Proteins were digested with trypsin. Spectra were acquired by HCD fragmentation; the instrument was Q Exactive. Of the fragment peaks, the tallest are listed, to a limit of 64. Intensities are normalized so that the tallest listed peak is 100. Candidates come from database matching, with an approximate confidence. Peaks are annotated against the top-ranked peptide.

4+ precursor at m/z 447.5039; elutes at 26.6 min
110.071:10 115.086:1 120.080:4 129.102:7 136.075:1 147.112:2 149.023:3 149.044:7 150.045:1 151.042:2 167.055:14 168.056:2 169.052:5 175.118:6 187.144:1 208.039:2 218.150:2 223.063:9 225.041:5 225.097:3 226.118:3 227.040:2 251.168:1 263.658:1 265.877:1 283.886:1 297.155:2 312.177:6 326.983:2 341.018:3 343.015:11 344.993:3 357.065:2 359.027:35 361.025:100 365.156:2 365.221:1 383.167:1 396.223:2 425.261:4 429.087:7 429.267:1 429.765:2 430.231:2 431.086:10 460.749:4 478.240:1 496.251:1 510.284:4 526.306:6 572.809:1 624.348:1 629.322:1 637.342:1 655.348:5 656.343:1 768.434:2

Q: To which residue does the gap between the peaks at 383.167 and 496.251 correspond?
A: The residue matching the gap of 113.084 is leucine or isoleucine (L/I), residue mass 113.084.

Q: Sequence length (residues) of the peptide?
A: The peptide has 16 residues.

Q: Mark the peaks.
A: 175.118 y1, 312.177 y2, 425.261 y3, 526.306 y4, 263.658 y4(2+), 655.348 y5, 768.434 y6, 225.097 b2, 383.167 b4, 496.251 b5, 624.348 b6, 460.749 b9(2+), 510.284 b10(2+), 637.342 y5-18, 365.156 b4-18, 478.240 b5-18, 110.071 Imm-H

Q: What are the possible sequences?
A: HSGTIKPQAVIETLHR (confidence 99%)

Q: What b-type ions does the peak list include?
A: b2, b4, b5, b6, b9 and b10.

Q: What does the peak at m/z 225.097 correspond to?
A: The peak at m/z 225.097 is b2: the first 2 residues (HS), charge 1+.

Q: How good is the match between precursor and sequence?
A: Calc. m/z 447.5035, error +0.9 ppm.